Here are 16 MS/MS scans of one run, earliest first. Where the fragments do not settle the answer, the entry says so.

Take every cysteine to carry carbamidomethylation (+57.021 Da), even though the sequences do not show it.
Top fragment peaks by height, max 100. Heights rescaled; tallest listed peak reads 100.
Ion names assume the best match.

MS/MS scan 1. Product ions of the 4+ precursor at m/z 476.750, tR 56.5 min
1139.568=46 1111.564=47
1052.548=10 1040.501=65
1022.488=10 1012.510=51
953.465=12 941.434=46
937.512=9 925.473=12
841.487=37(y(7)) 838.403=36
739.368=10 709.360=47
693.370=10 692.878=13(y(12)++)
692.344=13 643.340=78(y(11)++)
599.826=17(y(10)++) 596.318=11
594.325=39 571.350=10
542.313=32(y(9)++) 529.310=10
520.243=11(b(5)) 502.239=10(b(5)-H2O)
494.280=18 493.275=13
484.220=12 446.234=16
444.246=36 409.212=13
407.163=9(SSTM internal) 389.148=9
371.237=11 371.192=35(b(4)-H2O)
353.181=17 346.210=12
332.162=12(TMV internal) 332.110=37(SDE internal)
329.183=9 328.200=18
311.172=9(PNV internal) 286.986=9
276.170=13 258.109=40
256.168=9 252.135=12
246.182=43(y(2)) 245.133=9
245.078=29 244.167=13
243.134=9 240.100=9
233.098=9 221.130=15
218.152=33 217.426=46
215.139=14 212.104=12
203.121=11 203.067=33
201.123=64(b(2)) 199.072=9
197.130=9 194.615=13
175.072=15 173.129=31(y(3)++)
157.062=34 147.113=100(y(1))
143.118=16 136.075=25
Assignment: LSSTMVSDELERPNVVK
Estimated probability: 0.99
Bonds covered: 9 of 16; Observed mass: 1902.971 Da; Termini: one end was not made by the enzyme

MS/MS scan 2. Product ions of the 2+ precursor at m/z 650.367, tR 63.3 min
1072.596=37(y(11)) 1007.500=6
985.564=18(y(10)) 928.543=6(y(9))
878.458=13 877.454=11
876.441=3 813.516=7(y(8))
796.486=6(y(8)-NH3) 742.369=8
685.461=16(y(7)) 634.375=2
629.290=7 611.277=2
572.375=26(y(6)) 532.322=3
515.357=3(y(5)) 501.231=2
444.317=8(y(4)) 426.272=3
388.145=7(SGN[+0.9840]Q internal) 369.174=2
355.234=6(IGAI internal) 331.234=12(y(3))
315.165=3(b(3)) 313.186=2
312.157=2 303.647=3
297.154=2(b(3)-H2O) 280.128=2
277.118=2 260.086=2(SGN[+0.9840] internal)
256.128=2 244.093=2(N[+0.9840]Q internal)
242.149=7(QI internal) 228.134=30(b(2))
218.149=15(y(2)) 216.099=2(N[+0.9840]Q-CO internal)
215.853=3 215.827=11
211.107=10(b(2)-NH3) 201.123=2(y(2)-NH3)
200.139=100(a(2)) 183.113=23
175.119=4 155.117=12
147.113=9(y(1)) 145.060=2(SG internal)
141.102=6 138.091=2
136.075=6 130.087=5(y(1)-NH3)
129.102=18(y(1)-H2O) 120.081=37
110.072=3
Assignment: NLSGN[+0.9840]QIGAIIAK
Estimated probability: 0.98
Bonds covered: 11 of 12; Observed mass: 1298.719 Da

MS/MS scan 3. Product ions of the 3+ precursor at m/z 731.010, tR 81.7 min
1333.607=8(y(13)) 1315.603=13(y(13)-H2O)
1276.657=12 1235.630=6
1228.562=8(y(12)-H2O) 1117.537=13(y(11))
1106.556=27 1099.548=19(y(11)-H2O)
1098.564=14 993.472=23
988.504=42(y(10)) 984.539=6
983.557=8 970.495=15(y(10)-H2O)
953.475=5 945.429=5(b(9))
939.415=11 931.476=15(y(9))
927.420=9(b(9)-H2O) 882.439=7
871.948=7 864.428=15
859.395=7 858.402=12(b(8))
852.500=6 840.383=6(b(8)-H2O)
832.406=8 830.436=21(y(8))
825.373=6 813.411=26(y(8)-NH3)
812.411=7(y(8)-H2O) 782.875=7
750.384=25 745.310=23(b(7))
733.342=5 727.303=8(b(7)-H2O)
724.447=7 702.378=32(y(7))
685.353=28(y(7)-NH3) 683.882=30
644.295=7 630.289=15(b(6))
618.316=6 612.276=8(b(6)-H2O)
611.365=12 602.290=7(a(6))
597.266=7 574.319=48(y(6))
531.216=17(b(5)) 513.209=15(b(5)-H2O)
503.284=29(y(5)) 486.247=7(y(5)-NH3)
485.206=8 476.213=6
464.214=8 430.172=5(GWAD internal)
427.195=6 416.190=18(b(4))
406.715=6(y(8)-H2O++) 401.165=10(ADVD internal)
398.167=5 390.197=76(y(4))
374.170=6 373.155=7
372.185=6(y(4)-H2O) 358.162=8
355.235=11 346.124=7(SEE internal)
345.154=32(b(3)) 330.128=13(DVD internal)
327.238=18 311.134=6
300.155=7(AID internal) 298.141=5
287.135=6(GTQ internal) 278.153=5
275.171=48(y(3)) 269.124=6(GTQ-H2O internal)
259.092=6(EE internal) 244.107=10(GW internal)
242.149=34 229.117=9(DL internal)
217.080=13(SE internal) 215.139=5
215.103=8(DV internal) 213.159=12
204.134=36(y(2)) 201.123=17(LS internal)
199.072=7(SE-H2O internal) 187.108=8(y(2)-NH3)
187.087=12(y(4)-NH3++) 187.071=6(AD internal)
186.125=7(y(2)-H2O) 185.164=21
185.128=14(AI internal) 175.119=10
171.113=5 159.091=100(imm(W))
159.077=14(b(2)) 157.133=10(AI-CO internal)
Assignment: TGWADVDLSEEGTQQAIDAGK
Estimated probability: 0.99
Bonds covered: 18 of 20; Observed mass: 2190.008 Da; Termini: one end was not made by the enzyme

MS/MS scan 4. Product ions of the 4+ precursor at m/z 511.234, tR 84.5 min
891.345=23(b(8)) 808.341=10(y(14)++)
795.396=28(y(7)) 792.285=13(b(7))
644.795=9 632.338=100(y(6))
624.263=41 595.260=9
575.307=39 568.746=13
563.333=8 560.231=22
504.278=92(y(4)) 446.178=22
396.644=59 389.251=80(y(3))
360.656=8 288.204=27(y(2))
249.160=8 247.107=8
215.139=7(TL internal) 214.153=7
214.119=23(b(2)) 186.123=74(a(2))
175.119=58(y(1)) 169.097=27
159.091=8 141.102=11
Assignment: NVVNPDDVVEQYGADTLR plus a calcium ion in place of two protons (+37.947 Da), site not determined
Estimated probability: 0.90
Observed mass: 2040.907 Da

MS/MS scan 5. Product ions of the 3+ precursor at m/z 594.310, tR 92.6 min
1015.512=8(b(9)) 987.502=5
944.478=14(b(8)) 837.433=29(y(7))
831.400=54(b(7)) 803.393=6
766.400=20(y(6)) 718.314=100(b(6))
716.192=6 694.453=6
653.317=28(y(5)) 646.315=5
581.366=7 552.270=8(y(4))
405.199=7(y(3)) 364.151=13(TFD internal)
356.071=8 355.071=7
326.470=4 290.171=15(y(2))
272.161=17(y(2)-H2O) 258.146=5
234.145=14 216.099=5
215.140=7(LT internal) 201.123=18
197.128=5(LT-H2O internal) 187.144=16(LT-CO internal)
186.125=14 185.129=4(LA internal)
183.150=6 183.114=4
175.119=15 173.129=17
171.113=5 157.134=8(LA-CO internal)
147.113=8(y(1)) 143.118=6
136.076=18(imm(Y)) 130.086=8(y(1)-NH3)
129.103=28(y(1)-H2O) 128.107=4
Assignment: YRPDADILALTFDE[+14.0157]K
Estimated probability: 0.90
Bonds covered: 9 of 14; Observed mass: 1779.908 Da

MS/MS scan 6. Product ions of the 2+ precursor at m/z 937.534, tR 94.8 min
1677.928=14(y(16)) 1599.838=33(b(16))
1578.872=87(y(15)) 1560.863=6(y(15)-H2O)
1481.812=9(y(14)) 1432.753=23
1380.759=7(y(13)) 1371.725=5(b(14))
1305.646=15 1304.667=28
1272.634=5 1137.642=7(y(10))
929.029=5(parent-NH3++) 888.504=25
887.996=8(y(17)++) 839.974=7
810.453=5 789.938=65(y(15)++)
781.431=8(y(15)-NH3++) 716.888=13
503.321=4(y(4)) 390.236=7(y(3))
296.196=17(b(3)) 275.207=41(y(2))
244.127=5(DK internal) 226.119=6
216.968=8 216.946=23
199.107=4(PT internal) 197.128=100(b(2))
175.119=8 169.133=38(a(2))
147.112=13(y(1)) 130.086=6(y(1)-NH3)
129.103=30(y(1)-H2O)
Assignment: VPVPTGSVTELVAVLDKK, carrying a sodium ion in place of a proton (+21.982 Da) at an undetermined site
Estimated probability: 0.90
Observed mass: 1873.053 Da

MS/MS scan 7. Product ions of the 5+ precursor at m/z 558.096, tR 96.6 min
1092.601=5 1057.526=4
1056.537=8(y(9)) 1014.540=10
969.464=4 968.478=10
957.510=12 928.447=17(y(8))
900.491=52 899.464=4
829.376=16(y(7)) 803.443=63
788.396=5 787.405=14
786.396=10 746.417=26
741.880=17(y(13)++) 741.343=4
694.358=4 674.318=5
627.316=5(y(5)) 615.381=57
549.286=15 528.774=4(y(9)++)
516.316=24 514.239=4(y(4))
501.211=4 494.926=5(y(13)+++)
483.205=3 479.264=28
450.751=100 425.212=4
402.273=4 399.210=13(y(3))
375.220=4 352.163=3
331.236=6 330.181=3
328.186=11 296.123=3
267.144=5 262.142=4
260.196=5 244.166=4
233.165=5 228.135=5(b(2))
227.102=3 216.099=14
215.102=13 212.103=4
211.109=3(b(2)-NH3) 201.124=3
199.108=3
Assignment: LNFIDDLKETIPESIKVSDIDHSR selected as M+2
Estimated probability: 0.90
Bonds covered: 8 of 23; Observed mass: 2785.444 Da (M+2 peak)

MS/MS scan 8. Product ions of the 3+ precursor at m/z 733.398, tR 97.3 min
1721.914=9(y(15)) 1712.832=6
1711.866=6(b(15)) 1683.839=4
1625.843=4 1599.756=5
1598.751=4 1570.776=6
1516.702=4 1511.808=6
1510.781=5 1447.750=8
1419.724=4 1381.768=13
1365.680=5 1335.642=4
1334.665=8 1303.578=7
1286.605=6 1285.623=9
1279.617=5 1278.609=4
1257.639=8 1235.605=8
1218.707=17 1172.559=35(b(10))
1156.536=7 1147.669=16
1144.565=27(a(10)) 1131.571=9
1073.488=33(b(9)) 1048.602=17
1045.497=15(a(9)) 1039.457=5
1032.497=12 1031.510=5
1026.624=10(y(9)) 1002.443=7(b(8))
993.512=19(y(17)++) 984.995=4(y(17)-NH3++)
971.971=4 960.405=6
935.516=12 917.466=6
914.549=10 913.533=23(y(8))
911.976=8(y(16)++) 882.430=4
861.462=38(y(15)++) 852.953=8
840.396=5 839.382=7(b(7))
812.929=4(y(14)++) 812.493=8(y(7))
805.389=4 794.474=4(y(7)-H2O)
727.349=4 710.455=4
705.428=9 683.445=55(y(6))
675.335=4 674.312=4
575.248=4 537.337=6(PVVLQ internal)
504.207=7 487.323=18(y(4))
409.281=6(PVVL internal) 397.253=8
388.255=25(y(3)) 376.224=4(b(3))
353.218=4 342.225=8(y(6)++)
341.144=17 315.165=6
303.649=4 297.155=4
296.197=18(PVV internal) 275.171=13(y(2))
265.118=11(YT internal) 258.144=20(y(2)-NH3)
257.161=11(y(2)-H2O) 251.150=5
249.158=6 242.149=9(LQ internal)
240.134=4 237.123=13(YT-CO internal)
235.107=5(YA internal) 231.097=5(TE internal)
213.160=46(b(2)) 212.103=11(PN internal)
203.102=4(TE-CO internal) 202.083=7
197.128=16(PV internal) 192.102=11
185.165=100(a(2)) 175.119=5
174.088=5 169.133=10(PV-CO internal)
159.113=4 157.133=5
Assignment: IVYTPNEYAVLTEPVVLQK plus a sodium ion in place of a proton (+21.982 Da), site not determined
Estimated probability: 0.90
Observed mass: 2197.172 Da

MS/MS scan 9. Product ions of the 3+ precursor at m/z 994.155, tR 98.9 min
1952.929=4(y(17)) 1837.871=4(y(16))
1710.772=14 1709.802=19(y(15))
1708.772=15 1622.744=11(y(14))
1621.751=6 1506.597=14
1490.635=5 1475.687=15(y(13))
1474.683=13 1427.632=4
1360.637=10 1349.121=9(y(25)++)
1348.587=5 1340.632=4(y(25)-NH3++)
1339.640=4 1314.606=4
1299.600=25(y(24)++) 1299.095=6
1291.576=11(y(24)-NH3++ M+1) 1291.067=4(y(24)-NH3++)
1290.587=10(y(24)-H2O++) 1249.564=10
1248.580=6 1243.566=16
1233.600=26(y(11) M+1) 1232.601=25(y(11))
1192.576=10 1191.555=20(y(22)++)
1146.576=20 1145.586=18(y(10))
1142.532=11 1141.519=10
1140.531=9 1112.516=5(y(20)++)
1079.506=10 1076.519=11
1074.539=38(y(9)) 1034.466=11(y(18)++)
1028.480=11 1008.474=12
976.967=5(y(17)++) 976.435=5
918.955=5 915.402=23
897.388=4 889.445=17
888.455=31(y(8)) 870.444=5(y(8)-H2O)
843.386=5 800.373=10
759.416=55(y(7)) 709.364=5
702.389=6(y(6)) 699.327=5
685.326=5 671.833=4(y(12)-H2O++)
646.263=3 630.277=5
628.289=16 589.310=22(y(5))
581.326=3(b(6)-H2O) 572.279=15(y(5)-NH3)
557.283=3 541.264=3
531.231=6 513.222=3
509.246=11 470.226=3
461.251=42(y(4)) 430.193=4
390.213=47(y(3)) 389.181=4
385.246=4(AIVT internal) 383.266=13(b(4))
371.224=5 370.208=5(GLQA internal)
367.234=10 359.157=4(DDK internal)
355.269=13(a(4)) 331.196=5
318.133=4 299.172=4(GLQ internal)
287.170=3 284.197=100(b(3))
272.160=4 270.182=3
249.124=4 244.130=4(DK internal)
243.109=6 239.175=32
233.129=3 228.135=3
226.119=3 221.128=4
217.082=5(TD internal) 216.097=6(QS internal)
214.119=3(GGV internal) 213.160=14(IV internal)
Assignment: VAIVTDTGGVDDKSFN[+0.9840]QSAWEGLQAWGK
Estimated probability: 0.70
Next best: VAIVTDTGGVDDKSFNQ[+0.9840]SAWEGLQAWGK 0.25
Observed mass: 2979.443 Da

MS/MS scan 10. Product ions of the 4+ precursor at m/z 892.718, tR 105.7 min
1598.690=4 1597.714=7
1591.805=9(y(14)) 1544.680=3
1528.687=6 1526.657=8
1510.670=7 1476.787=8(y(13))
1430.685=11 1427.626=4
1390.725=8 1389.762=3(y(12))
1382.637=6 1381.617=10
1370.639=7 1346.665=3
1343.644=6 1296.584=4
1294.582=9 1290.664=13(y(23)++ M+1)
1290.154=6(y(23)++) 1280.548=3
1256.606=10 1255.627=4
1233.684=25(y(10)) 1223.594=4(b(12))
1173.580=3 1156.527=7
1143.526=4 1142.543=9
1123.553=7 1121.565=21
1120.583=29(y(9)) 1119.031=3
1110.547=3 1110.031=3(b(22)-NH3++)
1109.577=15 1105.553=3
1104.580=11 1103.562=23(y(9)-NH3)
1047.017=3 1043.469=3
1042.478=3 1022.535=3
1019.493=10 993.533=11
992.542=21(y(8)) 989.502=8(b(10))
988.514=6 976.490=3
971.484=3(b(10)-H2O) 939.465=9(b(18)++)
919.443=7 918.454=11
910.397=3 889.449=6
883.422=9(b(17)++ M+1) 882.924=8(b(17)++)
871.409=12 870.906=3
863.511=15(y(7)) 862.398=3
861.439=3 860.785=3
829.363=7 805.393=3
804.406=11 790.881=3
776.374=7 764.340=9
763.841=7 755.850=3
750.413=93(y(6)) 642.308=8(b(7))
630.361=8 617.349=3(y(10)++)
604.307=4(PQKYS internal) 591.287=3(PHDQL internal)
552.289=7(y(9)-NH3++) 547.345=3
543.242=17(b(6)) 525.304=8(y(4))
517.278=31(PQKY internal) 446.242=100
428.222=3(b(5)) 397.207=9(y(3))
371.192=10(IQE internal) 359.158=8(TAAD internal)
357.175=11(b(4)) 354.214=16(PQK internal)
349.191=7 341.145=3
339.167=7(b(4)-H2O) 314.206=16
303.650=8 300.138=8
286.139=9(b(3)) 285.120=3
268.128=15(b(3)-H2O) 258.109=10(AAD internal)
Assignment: PSTAADVFSLPHDQLGQLVDSGVIQEIPQKYSK
Estimated probability: 0.99
Bonds covered: 19 of 32; Observed mass: 3566.843 Da; Termini: one end was not made by the enzyme

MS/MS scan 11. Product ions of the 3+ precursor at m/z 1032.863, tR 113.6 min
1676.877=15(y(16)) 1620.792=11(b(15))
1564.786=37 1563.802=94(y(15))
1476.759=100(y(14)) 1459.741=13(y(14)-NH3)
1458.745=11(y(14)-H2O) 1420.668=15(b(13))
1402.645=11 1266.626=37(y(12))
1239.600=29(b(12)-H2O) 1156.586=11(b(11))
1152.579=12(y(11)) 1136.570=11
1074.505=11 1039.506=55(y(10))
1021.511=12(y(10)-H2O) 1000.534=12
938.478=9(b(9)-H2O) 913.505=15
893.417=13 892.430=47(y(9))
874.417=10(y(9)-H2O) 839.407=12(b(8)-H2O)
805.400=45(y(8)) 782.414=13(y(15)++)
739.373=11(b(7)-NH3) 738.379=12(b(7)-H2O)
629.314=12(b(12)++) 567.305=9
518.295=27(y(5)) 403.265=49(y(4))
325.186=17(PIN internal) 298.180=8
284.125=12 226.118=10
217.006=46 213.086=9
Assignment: ENKGDLVTVAETYISPINLFSGTEN[+0.9840]GKAK
Estimated probability: 0.85
Bonds covered: 12 of 28; Observed mass: 3095.567 Da

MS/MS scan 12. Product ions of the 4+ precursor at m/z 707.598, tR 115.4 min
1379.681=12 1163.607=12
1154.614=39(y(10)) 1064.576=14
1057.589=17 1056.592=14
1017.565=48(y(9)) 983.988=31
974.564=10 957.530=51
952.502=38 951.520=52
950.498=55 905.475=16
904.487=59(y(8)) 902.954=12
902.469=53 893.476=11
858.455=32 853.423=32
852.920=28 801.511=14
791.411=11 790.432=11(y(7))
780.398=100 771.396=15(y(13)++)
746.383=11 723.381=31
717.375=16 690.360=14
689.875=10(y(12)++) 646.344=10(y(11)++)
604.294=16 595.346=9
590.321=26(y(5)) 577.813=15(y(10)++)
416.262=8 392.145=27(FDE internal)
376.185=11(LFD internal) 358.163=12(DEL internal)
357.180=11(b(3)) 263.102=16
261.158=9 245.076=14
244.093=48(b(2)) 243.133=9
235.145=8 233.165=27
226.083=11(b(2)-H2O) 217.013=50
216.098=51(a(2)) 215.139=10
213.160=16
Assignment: NELFDELYVCYSHHINSLTSQVR selected as M+3
Estimated probability: 0.85
Bonds covered: 10 of 22; Observed mass: 2826.363 Da (M+3 peak)

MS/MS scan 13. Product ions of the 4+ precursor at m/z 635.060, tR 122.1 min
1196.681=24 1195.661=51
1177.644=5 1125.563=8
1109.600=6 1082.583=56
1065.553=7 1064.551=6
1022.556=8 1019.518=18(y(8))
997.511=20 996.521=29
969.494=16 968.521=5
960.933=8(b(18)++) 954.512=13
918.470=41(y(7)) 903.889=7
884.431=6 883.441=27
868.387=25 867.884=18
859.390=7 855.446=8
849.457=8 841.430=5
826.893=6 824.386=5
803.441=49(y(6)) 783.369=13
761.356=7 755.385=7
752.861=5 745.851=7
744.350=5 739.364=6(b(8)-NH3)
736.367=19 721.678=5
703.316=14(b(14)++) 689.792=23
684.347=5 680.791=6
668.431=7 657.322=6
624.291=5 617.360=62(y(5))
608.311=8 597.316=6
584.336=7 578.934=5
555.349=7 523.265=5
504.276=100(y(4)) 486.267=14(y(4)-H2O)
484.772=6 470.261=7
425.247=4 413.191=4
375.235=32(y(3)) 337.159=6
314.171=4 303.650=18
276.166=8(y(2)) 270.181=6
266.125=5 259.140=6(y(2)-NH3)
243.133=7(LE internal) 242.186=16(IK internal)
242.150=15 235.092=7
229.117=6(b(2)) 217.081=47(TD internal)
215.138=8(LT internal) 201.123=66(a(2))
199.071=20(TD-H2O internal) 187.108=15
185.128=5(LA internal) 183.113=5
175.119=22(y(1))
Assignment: DIKPSGTGESPLANLTDWLEVTR + a calcium ion in place of two protons (+37.947 Da) (site open)
Estimated probability: 0.40
Observed mass: 2536.211 Da

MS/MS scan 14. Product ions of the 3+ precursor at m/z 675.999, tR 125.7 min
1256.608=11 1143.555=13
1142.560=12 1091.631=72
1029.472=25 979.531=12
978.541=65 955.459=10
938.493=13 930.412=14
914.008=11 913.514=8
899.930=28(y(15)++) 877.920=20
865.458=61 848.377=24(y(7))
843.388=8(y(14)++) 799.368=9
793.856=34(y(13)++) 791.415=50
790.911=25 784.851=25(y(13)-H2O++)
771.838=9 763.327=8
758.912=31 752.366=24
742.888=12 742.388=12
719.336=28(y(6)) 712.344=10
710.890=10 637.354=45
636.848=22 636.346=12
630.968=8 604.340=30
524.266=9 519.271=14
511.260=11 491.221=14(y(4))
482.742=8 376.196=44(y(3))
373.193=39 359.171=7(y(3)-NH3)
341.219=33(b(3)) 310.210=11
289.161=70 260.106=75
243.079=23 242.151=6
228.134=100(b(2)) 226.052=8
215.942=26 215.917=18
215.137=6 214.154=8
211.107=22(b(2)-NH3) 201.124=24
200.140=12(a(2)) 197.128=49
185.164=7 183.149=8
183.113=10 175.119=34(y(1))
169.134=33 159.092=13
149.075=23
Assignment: VQIVPLFETIEDLDNSR + a calcium ion in place of two protons (+37.947 Da) (site open)
Estimated probability: 0.90
Observed mass: 2024.975 Da

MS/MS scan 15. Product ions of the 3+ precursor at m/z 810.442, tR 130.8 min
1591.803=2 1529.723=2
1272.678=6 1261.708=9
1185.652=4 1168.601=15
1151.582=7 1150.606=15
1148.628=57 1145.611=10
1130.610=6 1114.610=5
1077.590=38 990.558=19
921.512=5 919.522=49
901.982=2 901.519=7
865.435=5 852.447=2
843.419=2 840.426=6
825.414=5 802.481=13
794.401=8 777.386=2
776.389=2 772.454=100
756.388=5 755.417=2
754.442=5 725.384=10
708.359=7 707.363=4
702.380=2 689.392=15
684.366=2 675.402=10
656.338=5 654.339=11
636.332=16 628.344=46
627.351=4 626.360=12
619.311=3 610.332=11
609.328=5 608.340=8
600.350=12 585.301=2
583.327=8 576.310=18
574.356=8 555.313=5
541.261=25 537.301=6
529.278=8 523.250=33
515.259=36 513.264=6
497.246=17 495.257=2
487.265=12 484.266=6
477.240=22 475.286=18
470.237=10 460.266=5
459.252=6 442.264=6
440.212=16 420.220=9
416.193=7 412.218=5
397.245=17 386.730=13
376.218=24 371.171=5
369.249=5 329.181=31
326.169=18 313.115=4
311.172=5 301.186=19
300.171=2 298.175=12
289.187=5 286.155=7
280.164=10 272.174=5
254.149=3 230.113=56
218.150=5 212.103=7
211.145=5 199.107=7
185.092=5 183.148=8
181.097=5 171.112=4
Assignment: no confident match
Observed mass: 2428.304 Da

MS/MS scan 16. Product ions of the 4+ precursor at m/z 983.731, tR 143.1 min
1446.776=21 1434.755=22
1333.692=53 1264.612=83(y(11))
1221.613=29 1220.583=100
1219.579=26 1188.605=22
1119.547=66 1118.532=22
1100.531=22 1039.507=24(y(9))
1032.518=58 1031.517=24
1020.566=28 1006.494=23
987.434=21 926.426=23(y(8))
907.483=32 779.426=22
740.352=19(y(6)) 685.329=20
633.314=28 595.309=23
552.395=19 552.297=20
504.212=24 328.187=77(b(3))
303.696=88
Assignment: DLVLAQAAGTTSSMIKNEWPQYDFPQIADFSMLDK selected as M+1
Estimated probability: 0.55
Observed mass: 3930.895 Da (M+1 peak)

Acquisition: Origin (species): Streptococcus mutans serotype C. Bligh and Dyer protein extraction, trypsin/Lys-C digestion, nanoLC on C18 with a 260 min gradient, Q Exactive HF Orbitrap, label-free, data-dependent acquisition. The sample: material: cytoplasmic membrane; medium: Terleckyj defined medium; genotype: srtA deletion. Proteins were digested with trypsin. Run on Q Exactive HF.